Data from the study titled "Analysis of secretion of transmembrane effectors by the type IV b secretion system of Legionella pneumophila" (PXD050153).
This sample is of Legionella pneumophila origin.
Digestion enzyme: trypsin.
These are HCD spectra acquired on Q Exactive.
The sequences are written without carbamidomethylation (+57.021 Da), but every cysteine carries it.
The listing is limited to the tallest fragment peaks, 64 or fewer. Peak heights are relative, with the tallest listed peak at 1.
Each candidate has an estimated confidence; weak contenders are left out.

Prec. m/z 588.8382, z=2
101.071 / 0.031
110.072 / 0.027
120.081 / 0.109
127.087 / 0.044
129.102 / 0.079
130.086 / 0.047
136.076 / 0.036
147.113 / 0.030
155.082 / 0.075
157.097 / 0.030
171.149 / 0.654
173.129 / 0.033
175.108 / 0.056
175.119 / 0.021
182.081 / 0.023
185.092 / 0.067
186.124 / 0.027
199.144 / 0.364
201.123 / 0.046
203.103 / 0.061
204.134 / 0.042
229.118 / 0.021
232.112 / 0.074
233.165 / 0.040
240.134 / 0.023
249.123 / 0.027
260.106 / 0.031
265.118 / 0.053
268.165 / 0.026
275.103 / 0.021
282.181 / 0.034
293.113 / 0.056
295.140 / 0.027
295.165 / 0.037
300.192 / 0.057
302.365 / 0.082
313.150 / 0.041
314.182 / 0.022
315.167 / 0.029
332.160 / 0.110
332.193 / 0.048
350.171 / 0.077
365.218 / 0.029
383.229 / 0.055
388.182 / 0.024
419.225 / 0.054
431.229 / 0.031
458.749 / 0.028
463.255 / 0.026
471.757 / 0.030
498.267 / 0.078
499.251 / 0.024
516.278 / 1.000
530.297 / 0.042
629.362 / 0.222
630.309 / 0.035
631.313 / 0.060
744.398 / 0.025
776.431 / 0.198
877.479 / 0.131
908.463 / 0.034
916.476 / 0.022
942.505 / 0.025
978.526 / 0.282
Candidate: VVTTFIPSQGK
Probability: 99%
Monoisotopic mass: 1175.6550 Da
Mass error: +5.8 ppm
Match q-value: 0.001
Stretches of unproven order: none
What each peak is:
  147.11 y1 +K
  204.13 y2 +G
  332.19 y3 +Q
  419.23 y4 +S
  516.28 y5 +P
  629.36 y6 +I
  776.43 y7 +F
  877.48 y8 +T
  978.53 y9 +T
  199.14 b2 +VV
  300.19 b3 +T
  129.10 y1-H2O
  130.09 y1-NH3
  186.12 y2-H2O
  314.18 y3-H2O
  315.17 y3-NH3
  498.27 y5-H2O
  499.25 y5-NH3
  282.18 b3-H2O
  383.23 b4-H2O
  530.30 b5-H2O
  171.15 a2
  157.10 internal-PS-CO
  173.13 internal-VT-CO
  175.11 internal-TT-CO
  185.09 internal-PS
  201.12 internal-VT
  203.10 internal-TT
  249.12 internal-TF
  295.14 internal-PSQ-H2O
  313.15 internal-PSQ
  332.16 internal-TTF-H2O
  350.17 internal-TTF
  463.26 internal-TTFI
  101.07 immonium Q
  120.08 immonium F